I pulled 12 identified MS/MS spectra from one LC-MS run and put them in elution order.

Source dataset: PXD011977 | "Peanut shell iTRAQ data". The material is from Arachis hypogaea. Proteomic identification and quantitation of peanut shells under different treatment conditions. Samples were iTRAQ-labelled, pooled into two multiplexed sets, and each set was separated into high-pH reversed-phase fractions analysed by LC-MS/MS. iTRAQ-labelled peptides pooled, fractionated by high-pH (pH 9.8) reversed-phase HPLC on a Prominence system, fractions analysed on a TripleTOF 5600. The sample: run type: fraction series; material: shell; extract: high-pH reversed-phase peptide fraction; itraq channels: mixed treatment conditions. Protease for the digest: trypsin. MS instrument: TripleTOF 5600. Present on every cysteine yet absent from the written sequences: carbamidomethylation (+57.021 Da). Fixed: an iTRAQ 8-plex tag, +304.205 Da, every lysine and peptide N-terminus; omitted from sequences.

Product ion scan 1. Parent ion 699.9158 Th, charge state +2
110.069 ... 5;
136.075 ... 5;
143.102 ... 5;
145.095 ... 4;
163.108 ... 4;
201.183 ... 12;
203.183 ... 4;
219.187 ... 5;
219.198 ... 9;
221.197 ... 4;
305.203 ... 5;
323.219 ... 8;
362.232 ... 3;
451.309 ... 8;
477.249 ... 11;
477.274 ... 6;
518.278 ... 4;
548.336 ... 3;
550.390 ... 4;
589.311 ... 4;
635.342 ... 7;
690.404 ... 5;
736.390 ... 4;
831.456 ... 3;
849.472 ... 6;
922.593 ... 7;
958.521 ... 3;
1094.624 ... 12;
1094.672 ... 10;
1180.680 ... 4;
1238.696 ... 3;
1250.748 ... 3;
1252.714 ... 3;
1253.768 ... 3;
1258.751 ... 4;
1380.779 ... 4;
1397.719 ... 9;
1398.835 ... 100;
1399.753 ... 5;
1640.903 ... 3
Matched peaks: 922.593 y6; 635.342 b4; 477.274 b2; 849.472 b6; 550.390 y2; 736.390 b5; 362.232 b1; 831.456 b6-H2O
Match: GDASTIVK (0.90)
Modifications: only the fixed ones | Calculated mass: 1397.8340 Da | Error: -12.1 ppm

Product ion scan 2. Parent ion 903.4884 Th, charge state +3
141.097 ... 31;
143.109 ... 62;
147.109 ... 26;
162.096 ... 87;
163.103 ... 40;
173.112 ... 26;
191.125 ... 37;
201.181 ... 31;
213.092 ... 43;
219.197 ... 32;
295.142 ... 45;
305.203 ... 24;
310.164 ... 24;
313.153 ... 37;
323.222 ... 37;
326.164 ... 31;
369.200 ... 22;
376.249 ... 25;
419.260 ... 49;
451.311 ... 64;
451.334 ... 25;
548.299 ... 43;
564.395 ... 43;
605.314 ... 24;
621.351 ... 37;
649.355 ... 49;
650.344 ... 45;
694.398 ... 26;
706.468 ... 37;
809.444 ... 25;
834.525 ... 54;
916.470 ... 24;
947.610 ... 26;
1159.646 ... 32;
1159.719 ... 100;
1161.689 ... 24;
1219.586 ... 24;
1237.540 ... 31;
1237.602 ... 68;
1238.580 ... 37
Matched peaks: 1159.719 y9; 1237.602 b9; 451.311 y1; 834.525 y6; 649.355 b3; 419.260 b1; 548.299 b2; 564.395 y2; 706.468 y4; 621.351 a3; 947.610 y7; 916.470 b6-H2O; 1219.586 b9-H2O
Match: NETPTSSSEPSQPDIGAAALK (0.99)
Modifications: only the fixed ones | Calculated mass: 2707.4126 Da | Error: +11.4 ppm | Source protein: BAT2 N-terminal domain-containing protein (Ahy_A01g002109, A0A445EQD9)

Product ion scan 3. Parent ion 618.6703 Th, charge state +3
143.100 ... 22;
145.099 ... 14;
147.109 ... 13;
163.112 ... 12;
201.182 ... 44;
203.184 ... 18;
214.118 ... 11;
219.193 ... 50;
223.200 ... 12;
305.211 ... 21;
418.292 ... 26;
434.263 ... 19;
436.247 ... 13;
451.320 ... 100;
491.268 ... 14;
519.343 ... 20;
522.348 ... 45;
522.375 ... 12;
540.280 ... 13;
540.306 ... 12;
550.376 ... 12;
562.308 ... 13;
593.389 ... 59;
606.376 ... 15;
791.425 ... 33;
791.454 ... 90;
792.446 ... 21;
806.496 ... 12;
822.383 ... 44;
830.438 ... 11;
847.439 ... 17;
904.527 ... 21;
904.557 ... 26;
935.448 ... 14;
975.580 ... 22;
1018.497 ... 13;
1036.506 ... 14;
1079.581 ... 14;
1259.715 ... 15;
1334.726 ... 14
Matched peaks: 451.320 y1; 305.211 cleaved tag; 847.439 b6; 491.268 b2; 562.308 b3; 550.376 y2
Match: GEALDGITQDVK (0.90)
Modifications: only the fixed ones | Calculated mass: 1853.0356 Da | Error: -25.1 ppm | Source protein: Polyribonucleotide nucleotidyltransferase 2, mitochondrial (Ahy_B05g074516, A0A444YZ41)
Probably mixed in: TISANIAANVAAK, charge 3, m/z 618.03; its peaks: 519.343 b2; 522.348 y2; 593.389 y3; 806.496 y5; 904.527 b6; 1259.715 b10

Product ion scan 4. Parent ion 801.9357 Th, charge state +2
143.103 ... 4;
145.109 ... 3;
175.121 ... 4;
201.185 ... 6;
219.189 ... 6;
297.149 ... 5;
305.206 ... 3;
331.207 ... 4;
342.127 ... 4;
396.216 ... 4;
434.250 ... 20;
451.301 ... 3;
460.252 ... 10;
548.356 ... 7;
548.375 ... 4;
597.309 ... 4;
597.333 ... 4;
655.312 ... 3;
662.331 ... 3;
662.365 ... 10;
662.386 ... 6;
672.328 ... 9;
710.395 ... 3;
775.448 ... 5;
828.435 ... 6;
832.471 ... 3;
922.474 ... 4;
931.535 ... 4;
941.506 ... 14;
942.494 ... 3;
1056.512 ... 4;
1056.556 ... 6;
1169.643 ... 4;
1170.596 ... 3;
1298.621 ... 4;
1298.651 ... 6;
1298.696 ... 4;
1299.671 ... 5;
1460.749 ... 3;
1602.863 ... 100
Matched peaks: 1602.863 parent; 434.250 b1; 941.506 y9; 662.365 b3; 460.252 y4; 672.328 y6; 828.435 y8; 775.448 b4; 931.535 b6; 331.207 y3; 342.127 int PDE; 1056.512 y10; 175.121 y1; 655.312 y6-NH3; 832.471 b5
Match: EIDIGVPDEVGR (0.99)
Modifications: only the fixed ones | Calculated mass: 1601.8568 Da | Error: +0.1 ppm

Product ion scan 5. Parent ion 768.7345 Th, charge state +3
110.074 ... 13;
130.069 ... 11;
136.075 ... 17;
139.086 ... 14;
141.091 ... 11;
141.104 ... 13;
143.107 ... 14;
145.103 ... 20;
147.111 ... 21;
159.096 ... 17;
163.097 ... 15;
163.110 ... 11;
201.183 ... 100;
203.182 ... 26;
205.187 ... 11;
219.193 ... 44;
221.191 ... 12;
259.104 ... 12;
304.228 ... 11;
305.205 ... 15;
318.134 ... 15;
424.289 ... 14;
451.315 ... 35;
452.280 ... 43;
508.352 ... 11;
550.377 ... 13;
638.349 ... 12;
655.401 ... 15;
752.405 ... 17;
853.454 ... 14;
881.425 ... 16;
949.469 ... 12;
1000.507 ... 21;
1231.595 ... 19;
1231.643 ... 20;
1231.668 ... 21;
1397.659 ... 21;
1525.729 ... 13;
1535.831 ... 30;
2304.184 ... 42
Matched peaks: 2304.184 parent; 451.315 y1; 1397.659 b8; 550.377 y2
Match: ETFEREWDELDVK (0.90)
Modifications: only the fixed ones | Calculated mass: 2303.1895 Da | Error: -3.4 ppm

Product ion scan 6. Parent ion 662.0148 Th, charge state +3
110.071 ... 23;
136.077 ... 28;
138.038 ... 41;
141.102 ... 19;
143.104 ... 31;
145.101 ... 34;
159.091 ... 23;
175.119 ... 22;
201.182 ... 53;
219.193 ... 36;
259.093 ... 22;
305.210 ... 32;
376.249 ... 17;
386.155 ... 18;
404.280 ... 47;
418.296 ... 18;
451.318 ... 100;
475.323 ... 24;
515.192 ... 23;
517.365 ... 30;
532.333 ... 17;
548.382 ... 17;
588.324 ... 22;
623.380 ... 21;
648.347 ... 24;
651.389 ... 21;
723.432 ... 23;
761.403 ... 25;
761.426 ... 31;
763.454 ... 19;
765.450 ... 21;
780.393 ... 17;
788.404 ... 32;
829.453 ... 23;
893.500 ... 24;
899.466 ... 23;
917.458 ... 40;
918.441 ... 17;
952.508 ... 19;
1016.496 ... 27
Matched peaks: 305.210 cleaved tag; 761.426 y7; 475.323 b2; 175.119 y1; 952.508 b6
Match: GLFQSDSALLDSVATR (0.90)
Modifications: only the fixed ones | Calculated mass: 1983.0580 Da | Error: -17.8 ppm | Source protein: Peroxidase (Ahy_A03g015616, A0A445E0U7)

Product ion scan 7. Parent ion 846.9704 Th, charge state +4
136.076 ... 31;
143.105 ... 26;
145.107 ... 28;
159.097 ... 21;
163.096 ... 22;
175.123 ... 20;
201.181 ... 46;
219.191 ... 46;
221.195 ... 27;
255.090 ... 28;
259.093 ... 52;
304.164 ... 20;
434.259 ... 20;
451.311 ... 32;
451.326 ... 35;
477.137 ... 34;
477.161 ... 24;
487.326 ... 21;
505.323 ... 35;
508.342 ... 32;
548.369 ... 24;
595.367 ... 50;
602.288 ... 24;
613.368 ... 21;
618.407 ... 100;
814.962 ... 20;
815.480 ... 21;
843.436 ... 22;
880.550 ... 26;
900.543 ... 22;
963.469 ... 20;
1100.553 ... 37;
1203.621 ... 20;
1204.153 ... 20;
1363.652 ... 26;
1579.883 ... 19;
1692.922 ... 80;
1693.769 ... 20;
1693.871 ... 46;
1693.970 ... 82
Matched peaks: 618.407 b3; 1692.922 parent++; 595.367 y3; 505.323 b2; 451.311 y1; 508.342 y2; 880.550 y6; 900.543 b6; 487.326 b2-H2O; 1203.621 b21++; 1579.883 b13-H2O
Match: SLIPQGPTIGDVDGDGHTELVVATLSGK (0.90)
Modifications: only the fixed ones | Calculated mass: 3383.8398 Da | Error: +3.8 ppm

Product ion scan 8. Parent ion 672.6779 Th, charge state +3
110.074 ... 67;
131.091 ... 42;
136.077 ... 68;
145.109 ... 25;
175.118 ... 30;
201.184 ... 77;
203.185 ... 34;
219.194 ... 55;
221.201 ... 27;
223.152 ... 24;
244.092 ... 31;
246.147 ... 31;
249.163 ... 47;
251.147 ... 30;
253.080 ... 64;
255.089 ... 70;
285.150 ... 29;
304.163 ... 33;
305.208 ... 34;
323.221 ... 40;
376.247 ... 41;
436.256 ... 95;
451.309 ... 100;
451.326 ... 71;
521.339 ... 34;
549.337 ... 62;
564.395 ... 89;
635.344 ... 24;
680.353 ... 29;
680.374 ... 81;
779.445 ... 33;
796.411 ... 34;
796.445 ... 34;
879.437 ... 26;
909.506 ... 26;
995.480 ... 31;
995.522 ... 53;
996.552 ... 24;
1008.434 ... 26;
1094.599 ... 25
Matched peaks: 110.074 imm(H); 376.247 b1; 305.208 cleaved tag; 304.163 y2; 175.118 y1; 909.506 y7; 635.344 b4
Match: AGMAEDEVLHLIEER (0.90)
Modifications: only the fixed ones | Calculated mass: 2015.0300 Da | Error: -9.0 ppm | Source protein: cysteine--tRNA ligase (Ahy_A09g042063, A0A445BEP8)

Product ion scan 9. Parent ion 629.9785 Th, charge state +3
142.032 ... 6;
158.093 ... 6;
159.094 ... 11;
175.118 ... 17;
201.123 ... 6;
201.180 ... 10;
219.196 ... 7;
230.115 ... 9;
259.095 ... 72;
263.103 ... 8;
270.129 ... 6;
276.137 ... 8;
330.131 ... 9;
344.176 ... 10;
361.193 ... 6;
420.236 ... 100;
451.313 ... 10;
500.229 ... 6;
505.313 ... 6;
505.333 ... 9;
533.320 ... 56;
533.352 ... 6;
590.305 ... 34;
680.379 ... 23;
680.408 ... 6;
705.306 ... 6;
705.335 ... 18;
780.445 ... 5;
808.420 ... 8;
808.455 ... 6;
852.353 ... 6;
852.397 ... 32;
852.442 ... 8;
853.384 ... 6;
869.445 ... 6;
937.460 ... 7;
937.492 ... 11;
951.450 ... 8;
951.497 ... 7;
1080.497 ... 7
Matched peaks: 420.236 b1; 533.320 b2; 590.305 y4; 852.397 y6; 680.379 b3; 705.335 y5; 175.118 y1; 159.094 imm(W); 937.492 b5; 344.176 y2-NH3; 505.333 a2; 263.103 int FD; 951.450 y7; 1080.497 y8; 158.093 y1-NH3; 808.455 b4; 361.193 y2
Match: DIFQEVFDTQWR (0.99)
Modifications: only the fixed ones | Calculated mass: 1886.9470 Da | Error: -17.6 ppm

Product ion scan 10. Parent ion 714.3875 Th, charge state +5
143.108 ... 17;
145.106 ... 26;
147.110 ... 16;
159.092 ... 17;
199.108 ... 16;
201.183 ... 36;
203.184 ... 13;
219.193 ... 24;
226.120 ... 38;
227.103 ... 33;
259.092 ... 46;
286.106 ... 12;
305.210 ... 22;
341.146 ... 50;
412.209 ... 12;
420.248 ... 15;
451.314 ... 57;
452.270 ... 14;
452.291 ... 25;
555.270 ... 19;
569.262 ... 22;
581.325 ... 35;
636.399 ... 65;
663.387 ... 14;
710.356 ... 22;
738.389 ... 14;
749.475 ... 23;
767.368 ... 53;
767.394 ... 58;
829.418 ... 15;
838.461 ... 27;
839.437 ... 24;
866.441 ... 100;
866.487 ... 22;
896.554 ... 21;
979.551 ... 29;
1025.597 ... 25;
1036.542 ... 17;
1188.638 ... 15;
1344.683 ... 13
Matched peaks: 866.441 b5; 636.399 y3; 767.394 b4; 451.314 y1; 341.146 int PEN; 259.092 int EE; 226.120 int PQ; 581.325 b2; 227.103 int PE; 979.551 b6; 838.461 a5; 1025.597 y6; 749.475 y4; 710.356 b3; 896.554 y5; 1036.542 b7; 199.108 int TP
Match: FEEGVIGTPQLTDSLVIPENVEFLGQK (0.90)
Modifications: only the fixed ones | Calculated mass: 3566.9333 Da | Error: -9.0 ppm | Source protein: Plastid lipid-associated protein/fibrillin conserved domain-containing protein (Ahy_A04g021162, A0A445DJV5)

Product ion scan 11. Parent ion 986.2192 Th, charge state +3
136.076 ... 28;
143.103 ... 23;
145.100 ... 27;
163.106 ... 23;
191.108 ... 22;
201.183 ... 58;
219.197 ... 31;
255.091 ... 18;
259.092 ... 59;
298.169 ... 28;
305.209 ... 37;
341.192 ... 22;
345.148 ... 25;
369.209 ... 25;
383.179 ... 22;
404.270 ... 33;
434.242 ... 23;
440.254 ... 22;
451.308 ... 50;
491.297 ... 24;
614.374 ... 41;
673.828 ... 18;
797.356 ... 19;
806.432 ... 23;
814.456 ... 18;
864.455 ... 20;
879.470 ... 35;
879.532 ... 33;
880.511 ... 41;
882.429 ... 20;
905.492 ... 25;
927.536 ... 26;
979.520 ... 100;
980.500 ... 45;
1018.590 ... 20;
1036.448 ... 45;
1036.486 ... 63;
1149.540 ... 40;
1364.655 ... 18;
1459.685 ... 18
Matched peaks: 1036.486 b7; 451.308 y1; 614.374 y2; 1149.540 b8; 305.209 cleaved tag; 136.076 imm(Y); 927.536 y5; 369.209 int PSLA; 1018.590 y16++; 1459.685 b11-H2O; 814.456 y4; 1364.655 b10
Match: VTEDDGDIQSLPSLAALIEAYK (0.90)
Modifications: only the fixed ones | Calculated mass: 2955.5902 Da | Error: +15.4 ppm

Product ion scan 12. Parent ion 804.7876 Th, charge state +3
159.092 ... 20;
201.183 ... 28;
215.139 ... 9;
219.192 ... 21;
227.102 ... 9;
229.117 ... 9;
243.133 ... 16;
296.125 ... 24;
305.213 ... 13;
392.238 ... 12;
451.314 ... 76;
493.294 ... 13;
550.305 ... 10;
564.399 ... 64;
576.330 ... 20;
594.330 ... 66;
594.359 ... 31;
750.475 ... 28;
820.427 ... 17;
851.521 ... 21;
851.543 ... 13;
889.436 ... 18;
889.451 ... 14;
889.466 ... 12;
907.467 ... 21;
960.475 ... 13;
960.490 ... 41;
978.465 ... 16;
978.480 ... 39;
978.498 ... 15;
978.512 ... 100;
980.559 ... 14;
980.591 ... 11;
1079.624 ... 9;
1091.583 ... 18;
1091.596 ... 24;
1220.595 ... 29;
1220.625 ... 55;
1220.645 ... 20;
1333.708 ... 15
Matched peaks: 451.314 y1; 594.330 b3; 564.399 y2; 1220.625 b9; 960.490 b7-H2O; 750.475 y3; 851.521 y4; 907.467 b6; 576.330 b3-H2O; 159.092 imm(W); 1091.583 b8; 820.427 b5; 243.133 int IE; 978.498 b7; 1333.708 b10; 889.451 b6-H2O; 980.559 y5; 493.294 b2; 305.213 cleaved tag; 392.238 b1; 227.102 int PE; 229.117 int VE; 215.139 int IE-CO; 1079.624 y6
Match: STTPESAIEIVETWLK (0.99)
Modifications: only the fixed ones | Calculated mass: 2411.3409 Da | Error: +0.0 ppm